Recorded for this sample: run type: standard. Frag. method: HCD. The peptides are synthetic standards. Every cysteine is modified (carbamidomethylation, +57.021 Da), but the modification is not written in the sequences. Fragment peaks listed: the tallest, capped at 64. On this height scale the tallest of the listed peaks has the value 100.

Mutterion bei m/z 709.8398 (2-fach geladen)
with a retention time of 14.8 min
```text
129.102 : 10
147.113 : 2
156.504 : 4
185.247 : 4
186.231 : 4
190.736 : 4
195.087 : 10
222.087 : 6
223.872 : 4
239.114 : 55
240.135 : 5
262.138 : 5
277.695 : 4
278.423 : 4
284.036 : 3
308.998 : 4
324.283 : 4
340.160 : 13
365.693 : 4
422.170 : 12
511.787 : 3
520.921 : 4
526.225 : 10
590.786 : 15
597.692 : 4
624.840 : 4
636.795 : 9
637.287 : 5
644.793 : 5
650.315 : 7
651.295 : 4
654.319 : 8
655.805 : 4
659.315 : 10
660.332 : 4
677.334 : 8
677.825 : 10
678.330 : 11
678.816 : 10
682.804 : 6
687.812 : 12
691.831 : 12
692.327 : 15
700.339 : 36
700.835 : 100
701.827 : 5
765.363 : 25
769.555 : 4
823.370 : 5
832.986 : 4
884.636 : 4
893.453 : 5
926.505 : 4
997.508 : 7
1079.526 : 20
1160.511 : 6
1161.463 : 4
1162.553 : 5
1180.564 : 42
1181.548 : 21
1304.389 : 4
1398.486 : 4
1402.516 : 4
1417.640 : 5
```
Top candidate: THTGEKPFVCDK (prob. 0.99)
Mods: only the fixed ones
Theoretical neutral mass: 1417.6660 Da
Mass error: -0.7 ppm
Explained intensity: 54%
Residues whose order the peaks leave open: G4-E5, P7-V9
Fragment matches:
y1-H2O+: 129.102
y1+: 147.113
b2+: 239.114
y2+: 262.138
b3+: 340.160
y3+: 422.170
b5+: 526.225
y10++: 590.786
b6-NH3+: 637.287
y11-H2O++: 650.315
b6+: 654.319
y11++: 659.315
precursor-H2O++: 700.835
y6+: 765.363
y7+: 893.453
b9+: 997.508
y9+: 1079.526
y10-H2O+: 1162.553
y10+: 1180.564